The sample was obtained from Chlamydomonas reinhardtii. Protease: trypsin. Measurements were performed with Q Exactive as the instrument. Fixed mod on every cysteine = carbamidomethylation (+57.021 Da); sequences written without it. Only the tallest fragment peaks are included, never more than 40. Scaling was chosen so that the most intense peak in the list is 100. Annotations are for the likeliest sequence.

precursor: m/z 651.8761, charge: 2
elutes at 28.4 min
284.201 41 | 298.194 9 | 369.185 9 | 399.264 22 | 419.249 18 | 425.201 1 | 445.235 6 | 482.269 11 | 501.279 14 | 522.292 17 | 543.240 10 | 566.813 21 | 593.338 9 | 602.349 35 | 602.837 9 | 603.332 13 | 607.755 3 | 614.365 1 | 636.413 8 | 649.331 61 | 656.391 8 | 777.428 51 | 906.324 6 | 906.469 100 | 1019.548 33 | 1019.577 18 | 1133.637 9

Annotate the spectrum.
  906.47 y7
  649.33 y5
  777.43 y6
  284.20 b3
  602.35 y10^2
  1019.55 y8
  566.81 y9^2
  501.28 y8-H2O^2
  593.34 y10-H2O^2
  636.41 b6-H2O

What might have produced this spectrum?
VALLEKETFPR, 99%

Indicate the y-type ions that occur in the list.
y5, y6, y7, y8, y9 and y10.

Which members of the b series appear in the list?
b3.

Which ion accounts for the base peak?
The peak at m/z 906.469 is y7: the last 7 residues (EKETFPR), charge 1+.

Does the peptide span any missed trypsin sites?
Yes, 1; the enzyme did not cut after K6.